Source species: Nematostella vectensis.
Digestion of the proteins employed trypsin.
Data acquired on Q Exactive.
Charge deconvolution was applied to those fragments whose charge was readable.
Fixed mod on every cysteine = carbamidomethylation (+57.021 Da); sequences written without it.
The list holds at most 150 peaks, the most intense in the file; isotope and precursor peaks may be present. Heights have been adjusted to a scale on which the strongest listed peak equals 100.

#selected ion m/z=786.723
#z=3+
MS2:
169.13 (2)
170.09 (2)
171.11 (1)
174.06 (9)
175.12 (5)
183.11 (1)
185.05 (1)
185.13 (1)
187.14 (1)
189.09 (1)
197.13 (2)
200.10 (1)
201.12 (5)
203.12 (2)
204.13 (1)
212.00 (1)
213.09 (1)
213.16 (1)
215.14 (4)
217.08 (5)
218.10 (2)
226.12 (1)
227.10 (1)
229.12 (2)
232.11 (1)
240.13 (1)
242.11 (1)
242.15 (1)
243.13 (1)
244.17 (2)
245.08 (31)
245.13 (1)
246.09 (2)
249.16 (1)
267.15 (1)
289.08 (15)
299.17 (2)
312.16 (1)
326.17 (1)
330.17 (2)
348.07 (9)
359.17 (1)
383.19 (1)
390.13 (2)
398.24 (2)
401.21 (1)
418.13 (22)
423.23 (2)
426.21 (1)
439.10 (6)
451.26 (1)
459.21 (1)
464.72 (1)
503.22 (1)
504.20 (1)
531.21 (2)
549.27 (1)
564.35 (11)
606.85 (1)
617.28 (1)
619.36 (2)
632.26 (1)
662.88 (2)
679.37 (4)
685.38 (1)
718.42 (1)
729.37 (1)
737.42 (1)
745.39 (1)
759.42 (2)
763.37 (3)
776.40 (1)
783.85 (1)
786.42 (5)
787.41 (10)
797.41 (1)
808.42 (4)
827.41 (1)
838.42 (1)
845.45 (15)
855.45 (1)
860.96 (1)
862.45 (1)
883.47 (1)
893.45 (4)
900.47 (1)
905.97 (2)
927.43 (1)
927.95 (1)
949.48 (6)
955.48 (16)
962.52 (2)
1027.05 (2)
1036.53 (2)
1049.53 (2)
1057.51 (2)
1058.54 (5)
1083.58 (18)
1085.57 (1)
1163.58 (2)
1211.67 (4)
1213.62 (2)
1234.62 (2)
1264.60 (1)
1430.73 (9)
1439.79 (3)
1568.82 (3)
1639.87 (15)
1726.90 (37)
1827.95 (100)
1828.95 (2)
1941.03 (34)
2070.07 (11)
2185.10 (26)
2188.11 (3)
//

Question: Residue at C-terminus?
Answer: R = arginine.

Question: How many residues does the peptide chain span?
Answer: Its length is 19 residues.

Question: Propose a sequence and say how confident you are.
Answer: (+42.01)-MDEITSAEDLKKFEDIYIR - confident

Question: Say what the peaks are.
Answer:
175.12 → y1
451.26 → y3
564.35 → y4
679.37 → y5
808.42 → y6
955.48 → y7
1083.58 → y8
1211.67 → y9
662.88 → y10++
1439.79 → y11
1568.82 → y12
1639.87 → y13
1726.90 → y14
1827.95 → y15
1941.03 → y16
2070.07 → y17
2185.10 → y18
174.06 → b1
289.08 → b2
418.13 → b3
531.21 → b4
632.26 → b5
776.40 → y12-NH3++
855.45 → y14-NH3++
905.97 → y15-NH3++
962.52 → y16-NH3++
390.13 → a3
503.22 → a4
187.14 → internal IT-CO
189.09 → internal TS
197.13 → internal IT-H2O
201.12 → internal DL-CO
215.14 → internal IT
217.08 → internal DE-CO
229.12 → internal DL
243.13 → internal EI
245.08 → internal DE
459.21 → internal DEIT
1828.95 → y15 13C

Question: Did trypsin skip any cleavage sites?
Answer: Missed cleavages: 2; C-terminal to K11 and K12.

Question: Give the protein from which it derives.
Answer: Mitochondrial fission 1 protein (NEMVEDRAFT_v1g214369, A7SM21), residues 1 to 19.